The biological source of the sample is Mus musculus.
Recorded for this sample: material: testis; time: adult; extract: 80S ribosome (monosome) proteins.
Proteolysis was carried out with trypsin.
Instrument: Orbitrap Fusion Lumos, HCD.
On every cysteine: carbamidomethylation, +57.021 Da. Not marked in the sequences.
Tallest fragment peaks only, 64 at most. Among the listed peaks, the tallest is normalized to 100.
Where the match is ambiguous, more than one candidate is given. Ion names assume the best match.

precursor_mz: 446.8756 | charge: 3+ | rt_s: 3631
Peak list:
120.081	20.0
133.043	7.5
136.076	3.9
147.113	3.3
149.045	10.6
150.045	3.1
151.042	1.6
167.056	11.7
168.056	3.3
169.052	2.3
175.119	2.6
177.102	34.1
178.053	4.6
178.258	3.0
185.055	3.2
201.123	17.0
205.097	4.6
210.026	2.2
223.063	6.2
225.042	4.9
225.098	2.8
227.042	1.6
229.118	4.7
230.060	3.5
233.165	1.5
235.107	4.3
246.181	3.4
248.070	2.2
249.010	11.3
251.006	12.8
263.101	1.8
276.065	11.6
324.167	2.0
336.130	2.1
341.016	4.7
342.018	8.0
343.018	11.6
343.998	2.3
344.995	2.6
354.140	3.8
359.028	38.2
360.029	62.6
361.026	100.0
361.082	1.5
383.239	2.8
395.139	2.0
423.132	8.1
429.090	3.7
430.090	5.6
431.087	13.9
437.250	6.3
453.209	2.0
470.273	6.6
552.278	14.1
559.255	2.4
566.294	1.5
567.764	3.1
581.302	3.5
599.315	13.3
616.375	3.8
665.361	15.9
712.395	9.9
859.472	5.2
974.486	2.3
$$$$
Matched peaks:
120.081	imm F
133.043	imm C(cam)
147.113	y1
177.102	a2
205.097	b2
246.181	y2
383.239	y3
470.273	y4
559.255	y9-NH3++
567.764	y9++
581.302	y5-H2O
599.315	y5
712.395	y6
859.472	y7
974.486	y8
Call: GFCDFLESHVK
Match confidence: firm, 99%
Close rivals: none close
Molecular formula: C60H87N15O18S
Calculated mass: 1337.6074 Da
Mass error: -1.8 ppm
From protein: Protein disulfide-isomerase-like protein of the testis (Pdilt, Q9DAN1)
Species: Mus musculus
Observed mass: 1337.605 Da